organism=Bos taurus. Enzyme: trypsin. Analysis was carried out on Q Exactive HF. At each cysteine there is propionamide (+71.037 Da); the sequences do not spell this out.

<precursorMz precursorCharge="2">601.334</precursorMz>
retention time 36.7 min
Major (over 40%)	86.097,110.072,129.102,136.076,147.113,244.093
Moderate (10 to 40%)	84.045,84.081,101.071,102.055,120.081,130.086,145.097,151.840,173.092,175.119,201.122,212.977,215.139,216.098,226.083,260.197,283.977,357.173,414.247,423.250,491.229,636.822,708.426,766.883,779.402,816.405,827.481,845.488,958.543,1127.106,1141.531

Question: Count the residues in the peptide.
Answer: Residue count: 10.

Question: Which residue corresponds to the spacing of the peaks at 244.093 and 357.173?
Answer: Gap of 113.080 observed, consistent with residue mass 113.084 for leucine or isoleucine (L/I).

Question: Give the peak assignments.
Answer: {"y1": 147.113, "y2": 260.197, "y6": 708.426, "y7": 845.488, "y7++": 423.250, "b2": 244.093, "b3": 357.173, "b7": 779.402, "y1-H2O": 129.102, "y1-NH3": 130.086, "y7-H2O": 827.481, "y7-H2O++": 414.247, "b2-H2O": 226.083, "a2": 216.098, "int TL": 215.139, "immonium E-H2O": 84.045, "immonium K-NH3": 84.081, "immonium L/I": 86.097, "immonium E": 102.055, "immonium H": 110.072, "immonium Y": 136.076}

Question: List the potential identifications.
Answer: NEIHTLAYLK - firm

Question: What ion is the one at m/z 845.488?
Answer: m/z 845.488 is due to y7, that is, the last 7 residues (HTLAYLK), charge 1+.

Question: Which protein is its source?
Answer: Two pore channel 3 (TPC3, C4IXV8), residues 292 to 301.

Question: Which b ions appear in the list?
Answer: b2, b3 and b7.

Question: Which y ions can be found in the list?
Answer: y1, y2, y6 and y7.